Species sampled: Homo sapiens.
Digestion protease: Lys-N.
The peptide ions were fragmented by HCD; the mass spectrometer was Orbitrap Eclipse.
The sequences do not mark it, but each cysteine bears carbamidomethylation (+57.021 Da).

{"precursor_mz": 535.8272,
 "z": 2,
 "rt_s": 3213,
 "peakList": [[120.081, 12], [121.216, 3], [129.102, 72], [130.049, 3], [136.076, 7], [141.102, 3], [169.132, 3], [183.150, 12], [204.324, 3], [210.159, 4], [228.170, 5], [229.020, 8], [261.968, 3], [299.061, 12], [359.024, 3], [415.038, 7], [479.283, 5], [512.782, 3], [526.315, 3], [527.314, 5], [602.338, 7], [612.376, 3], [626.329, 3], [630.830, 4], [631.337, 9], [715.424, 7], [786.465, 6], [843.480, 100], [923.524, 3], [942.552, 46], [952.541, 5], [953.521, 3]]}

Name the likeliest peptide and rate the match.
KVGAIQRWL
Estimated confidence: 99%

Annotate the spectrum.
843.480 -> y7, 942.552 -> y8, 602.338 -> y4, 715.424 -> y5, 786.465 -> y6, 228.170 -> b2, 527.314 -> p-NH3^2, 210.159 -> b2-H2O

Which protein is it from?
Endoplasmic reticulum resident protein 29 (ERP29, P30040), residues 137 to 145.

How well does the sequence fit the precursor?
The m/z should be 535.8271 in theory, so the error is +0.2 ppm.

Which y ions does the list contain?
y4, y5, y6, y7 and y8.

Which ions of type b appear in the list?
b2.